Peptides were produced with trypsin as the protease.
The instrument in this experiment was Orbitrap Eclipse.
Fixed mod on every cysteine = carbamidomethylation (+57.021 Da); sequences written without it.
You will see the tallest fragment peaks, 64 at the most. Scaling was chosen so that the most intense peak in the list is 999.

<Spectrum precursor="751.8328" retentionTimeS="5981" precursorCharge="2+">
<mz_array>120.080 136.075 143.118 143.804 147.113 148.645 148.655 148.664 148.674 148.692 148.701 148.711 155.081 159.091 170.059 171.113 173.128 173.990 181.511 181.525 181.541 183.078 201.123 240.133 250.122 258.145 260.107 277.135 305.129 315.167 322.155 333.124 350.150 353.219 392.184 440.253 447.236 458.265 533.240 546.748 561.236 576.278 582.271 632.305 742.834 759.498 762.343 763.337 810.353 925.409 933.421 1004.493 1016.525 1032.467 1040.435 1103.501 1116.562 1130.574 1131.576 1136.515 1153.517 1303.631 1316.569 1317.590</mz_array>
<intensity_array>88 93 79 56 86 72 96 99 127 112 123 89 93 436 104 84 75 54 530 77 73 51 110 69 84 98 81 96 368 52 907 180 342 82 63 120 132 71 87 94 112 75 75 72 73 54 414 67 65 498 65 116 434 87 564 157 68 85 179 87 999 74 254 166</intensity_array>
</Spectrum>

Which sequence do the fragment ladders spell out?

Precursor m/z 751.8328 at 2+ works out to 1501.651 Da neutral mass.

Series: y; read from: C-terminus; start: water plus a proton (19.018):
y1 147.113: +128.095 = K
y3 447.236: +300.123 = a gap that fits H + Y, or N + W (order open)
y4 576.278: +129.042 = E
y 762.343: +186.065 = a gap that fits W, or A + D, or E + G (order open)
y 925.409: +163.066 = Y
y 1040.435: +115.026 = D
y 1153.517: +113.082 = L/I
y 1316.569: +163.052 = Y
From the last y ion to the whole peptide (MH+): 186.09 = W

So far the sequence reads WYLDY[gap 186.065]E[gap 300.123]K, with masses in place of the unread parts. I and L are not distinguished.

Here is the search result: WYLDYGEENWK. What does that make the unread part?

- GE: calculated 186.064, observed 186.065
- NW: calculated 300.122, observed 300.123
The whole peptide comes to 1501.651 Da, against 1501.651 measured.

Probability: 99%
Peak identities: y9 at 1153.517; a2 at 322.155; y8 at 1040.435; y7 at 925.409; W immonium at 159.091; y6 at 762.343; b2 at 350.150; y10 at 1316.569; y3 at 447.236; Y immonium at 136.075; y1 at 147.113; y4 at 576.278; precursor-H2O^2+ at 742.834; int YLD at 392.184